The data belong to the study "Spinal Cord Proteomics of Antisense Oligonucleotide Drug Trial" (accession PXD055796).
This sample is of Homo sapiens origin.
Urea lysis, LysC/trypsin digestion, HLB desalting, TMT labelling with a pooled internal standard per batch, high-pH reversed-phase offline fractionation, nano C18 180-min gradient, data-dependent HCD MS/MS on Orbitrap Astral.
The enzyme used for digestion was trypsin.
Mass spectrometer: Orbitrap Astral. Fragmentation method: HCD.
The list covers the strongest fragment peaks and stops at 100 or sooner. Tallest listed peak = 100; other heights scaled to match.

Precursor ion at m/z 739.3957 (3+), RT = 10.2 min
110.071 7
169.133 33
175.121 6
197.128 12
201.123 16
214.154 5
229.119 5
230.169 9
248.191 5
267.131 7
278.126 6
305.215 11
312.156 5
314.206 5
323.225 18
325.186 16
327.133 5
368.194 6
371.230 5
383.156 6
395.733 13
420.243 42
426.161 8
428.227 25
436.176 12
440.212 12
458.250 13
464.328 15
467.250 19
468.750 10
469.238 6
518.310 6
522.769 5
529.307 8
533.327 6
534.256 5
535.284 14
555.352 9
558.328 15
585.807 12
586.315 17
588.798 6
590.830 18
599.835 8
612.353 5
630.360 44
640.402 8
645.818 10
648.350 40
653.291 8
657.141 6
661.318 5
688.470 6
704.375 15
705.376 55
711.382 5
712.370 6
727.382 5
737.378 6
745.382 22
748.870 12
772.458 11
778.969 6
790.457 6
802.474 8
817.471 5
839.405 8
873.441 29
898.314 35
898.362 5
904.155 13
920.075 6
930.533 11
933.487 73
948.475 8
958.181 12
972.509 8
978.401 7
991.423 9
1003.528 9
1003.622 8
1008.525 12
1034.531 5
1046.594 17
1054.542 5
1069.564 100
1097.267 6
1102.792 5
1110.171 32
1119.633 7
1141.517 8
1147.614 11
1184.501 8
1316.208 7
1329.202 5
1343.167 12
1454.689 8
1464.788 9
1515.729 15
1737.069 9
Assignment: [TMTpro]-DLN[Deamidated]GIDLTPVQDTPVASR (0.99)
Formula: C89[13C]7H159N23[15N]2O34 | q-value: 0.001 | From protein: Axin interactor, dorsalization-associated protein (AIDA, Q96BJ3) | Organism: Homo sapiens | Observed mass: 2215.165 Da
Fragment assignments:
| m/z | ion |
|---|---|
| 1069.564 | y(10) |
| 933.487 | b(6) |
| 705.376 | b(4) |
| 630.360 | y(6) |
| 420.243 | b(1) |
| 648.350 | b(3) |
| 873.441 | y(8) |
| 745.382 | y(7) |
| 325.186 | int PVQ |
| 535.284 | y(10) 2+ |
| 585.807 | y(11) 2+ |
| 440.212 | int PVQD |
| 1147.614 | b(8) |
| 305.215 | whole tag |
| 972.509 | y(9) |
| 529.307 | y(5) |
| 533.327 | b(2) |
| 175.121 | y(1) |
| 727.382 | y(7)-H2O |
| 612.353 | y(6)-H2O |